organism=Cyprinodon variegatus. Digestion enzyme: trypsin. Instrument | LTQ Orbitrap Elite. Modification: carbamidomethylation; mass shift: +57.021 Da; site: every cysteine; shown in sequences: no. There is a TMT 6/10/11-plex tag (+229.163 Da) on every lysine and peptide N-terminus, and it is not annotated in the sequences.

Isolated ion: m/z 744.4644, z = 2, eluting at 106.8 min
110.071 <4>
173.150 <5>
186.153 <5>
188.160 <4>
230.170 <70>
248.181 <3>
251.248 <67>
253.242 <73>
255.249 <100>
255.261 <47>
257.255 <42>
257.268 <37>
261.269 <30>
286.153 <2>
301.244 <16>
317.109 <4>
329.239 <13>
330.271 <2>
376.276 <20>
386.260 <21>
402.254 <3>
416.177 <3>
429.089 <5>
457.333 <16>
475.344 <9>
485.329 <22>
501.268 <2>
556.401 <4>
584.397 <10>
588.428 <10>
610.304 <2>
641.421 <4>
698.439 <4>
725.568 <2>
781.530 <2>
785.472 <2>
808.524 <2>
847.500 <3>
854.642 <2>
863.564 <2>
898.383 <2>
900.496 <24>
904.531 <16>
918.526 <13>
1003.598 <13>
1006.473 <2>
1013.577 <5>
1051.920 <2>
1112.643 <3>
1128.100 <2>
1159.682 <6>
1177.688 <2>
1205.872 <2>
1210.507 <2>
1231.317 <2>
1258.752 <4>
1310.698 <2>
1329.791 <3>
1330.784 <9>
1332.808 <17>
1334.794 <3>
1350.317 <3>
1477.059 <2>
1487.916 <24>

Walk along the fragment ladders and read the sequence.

The precursor, m/z 744.4644 with charge state 2+, has neutral mass 1486.914 Da.

Stepping through the y ions from the C-terminus, beginning from water plus a proton (19.018):
y1 376.276: +357.258 = K(+229.16)
y2 475.344: +99.068 = V
y3 588.428: +113.084 = L/I
y 904.531: +316.103 = an open gap
y 1003.598: +99.067 = V
y 1159.682: +156.084 = a gap that fits R, or G + V (order open)
MH+ exceeds the last y ion by 328.24, corresponding to V with the terminal +229.16

Reading the b ions from the N-terminus, with a proton (1.007) as the start:
b1 329.239: +328.232 = V with the terminal +229.16
b2 386.260: +57.021 = G
b3 485.329: +99.069 = V
b4 584.397: +99.068 = V
b5 641.421: +57.024 = G
b6 698.439: +57.018 = G
b7 785.472: +87.033 = S
b8 900.496: +115.024 = D
b9 1013.577: +113.081 = L/I
b10 1112.643: +99.066 = V
From: last b ion; to: whole peptide (MH+ - H2O); difference: 357.27 = K(+229.16)

VGVVGGSDLVK, calculated mass 1486.912 Da, is the peptide that was matched. These steps cannot tell L from I.

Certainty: confident
Annotated peaks:
376.276: y1
475.344: y2
588.428: y3
904.531: y7
1003.598: y8
1159.682: y10
329.239: b1
386.260: b2
485.329: b3
584.397: b4
641.421: b5
698.439: b6
785.472: b7
900.496: b8
1013.577: b9
1112.643: b10
301.244: a1
457.333: a3
556.401: a4
1487.916: precursor
317.109: internal GGSD
230.170: tag ion